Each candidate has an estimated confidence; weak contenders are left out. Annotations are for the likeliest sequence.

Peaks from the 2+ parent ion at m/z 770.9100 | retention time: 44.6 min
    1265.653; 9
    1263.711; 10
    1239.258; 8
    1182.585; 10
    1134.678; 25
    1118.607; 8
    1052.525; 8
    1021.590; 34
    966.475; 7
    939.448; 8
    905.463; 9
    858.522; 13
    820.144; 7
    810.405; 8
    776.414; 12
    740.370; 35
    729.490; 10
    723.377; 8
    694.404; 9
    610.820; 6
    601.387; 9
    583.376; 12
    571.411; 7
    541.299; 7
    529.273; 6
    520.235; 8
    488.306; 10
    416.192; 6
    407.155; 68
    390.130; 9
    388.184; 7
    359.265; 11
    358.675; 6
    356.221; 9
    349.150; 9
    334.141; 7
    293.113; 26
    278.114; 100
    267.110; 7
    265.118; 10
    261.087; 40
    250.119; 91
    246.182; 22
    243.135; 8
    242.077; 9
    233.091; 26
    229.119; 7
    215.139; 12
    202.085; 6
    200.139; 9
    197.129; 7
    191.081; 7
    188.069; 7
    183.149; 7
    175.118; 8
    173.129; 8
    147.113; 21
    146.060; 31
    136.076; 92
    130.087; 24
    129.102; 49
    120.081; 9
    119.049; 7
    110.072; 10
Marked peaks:
129.10: y1-H2O
130.09: y1-NH3
136.08: immonium Y
147.11: y1
215.14: internal EL-CO
243.14: internal EL
246.18: y2
250.12: a2
261.09: b2-NH3
265.12: internal YE-CO
278.11: b2
293.11: internal YE
359.27: y3
390.13: b3-NH3
407.16: b3
488.31: y4
520.24: b4
583.38: y5-H2O
601.39: y5
729.49: y6
858.52: y7
1021.59: y8
1134.68: y9
1182.59: b9
1263.71: y10
Suggested sequence: NYELYEKLELVK
Reliability: 90%
Alternatives: none found
PTMs: none
Elemental formula: C72H113N15O22
Mass error: -8.4 ppm
Explained intensity: 66%
From protein: Cyclin-dependent kinase 9 (CDK9, P50750)
Protein positions: 258-269

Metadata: The sample is from Homo sapiens. Dissociation method: HCD.